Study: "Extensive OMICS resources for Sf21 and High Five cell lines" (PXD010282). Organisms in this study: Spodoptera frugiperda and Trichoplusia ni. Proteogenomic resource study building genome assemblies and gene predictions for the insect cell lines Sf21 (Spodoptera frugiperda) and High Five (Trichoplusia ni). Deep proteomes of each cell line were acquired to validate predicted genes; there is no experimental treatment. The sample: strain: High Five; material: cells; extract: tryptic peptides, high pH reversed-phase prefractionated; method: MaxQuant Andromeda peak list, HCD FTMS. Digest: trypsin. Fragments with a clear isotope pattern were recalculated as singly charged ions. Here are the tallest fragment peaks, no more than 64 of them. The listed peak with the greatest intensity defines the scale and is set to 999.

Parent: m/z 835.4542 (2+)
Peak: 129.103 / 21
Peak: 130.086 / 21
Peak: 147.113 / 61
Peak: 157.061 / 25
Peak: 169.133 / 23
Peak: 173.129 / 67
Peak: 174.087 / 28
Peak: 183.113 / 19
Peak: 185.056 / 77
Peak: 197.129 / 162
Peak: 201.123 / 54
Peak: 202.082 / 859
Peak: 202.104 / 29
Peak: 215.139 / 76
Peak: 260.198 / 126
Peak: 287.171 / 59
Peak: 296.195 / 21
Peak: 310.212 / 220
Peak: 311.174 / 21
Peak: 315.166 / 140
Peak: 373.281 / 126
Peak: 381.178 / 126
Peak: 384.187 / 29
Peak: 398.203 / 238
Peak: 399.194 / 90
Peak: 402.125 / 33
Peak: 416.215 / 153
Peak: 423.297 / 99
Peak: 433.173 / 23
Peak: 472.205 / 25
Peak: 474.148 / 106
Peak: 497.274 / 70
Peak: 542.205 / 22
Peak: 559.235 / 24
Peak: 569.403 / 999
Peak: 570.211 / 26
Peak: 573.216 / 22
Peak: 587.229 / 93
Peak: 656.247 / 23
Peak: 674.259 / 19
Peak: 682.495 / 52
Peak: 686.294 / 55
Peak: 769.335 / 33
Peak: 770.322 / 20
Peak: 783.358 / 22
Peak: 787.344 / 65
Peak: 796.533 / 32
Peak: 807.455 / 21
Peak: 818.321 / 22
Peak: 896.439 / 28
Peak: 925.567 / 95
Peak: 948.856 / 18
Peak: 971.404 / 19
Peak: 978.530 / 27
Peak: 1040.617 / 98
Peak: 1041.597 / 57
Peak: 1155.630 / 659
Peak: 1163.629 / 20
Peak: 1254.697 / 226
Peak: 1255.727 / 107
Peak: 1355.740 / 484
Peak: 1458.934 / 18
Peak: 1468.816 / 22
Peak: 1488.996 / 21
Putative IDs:
  SNITVDDENIPVILK (prob. 0.99)
Mods: none; Calculated mass: 1668.8934 Da; Precursor mass error: +0.3 ppm; Share of listed intensity explained: 82%; From protein: Tetratricopeptide repeat protein 37 (LOC113507019, A0A7E5WZQ4); Taxon: Trichoplusia ni; Measured neutral mass: 1668.894 Da; Order not shown by the fragments: S1-N2, P11-V12
Annotated peaks:
m/z 129.103: y1-18
m/z 130.086: y1-17
m/z 147.113: y1
m/z 169.133: int(PV-28)
m/z 173.129: int(TV-28)
m/z 174.087: a2
m/z 183.113: int(TV-18)
m/z 185.056: b2-17
m/z 197.129: int(PV)
m/z 201.123: int(TV)
m/z 202.082: b2
m/z 215.139: int(IT)
m/z 260.198: y2
m/z 287.171: a3
m/z 310.212: int(IPV)
m/z 315.166: b3
m/z 373.281: y3
m/z 398.203: b4-18
m/z 399.194: b4-17
m/z 416.215: b4
m/z 423.297: int(IPVI)
m/z 472.205: int(DENI)
m/z 474.148: int(DDEN)
m/z 497.274: b5-18
m/z 569.403: y5
m/z 682.495: y6
m/z 796.533: y7
m/z 925.567: y8
m/z 971.404: b9-17
m/z 1155.630: y10
m/z 1254.697: y11
m/z 1355.740: y12
m/z 1468.816: y13